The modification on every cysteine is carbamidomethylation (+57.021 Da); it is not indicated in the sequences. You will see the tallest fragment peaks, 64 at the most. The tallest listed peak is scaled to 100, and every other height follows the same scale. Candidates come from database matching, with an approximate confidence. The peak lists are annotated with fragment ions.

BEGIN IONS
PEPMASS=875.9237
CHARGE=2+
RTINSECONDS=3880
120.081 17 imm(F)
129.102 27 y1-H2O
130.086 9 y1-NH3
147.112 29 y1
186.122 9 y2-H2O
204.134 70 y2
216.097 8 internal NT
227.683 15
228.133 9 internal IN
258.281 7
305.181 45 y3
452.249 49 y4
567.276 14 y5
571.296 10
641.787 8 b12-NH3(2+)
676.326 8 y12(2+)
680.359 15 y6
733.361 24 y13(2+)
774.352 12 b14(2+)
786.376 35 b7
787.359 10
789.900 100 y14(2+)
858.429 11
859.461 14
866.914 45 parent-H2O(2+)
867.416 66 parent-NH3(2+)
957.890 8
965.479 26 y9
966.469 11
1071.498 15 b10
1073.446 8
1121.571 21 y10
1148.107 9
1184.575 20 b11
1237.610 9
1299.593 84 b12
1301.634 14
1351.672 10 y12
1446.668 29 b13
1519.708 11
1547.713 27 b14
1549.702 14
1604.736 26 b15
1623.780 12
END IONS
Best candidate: GDINTERPGMLDFTGK
Assignment confidence: 0.99
Close rivals: none found
Mods: none | Error: -1.6 ppm | Bond coverage: 11 of 15 | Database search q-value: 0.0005 | Species: Homo sapiens | Neutral mass: 1749.833 Da | Termini: one end was not made by the enzyme | Stretches of unproven order: G1-D2, T5-E6, P8-M10

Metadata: The sample derives from Homo sapiens. Sample details: material: colon biopsy tissue; clinical group: severe ulcerative colitis; treatment: none (no infliximab history). For digestion, trypsin was used. Note that the data were acquired on Orbitrap Exploris 480 with HCD fragmentation.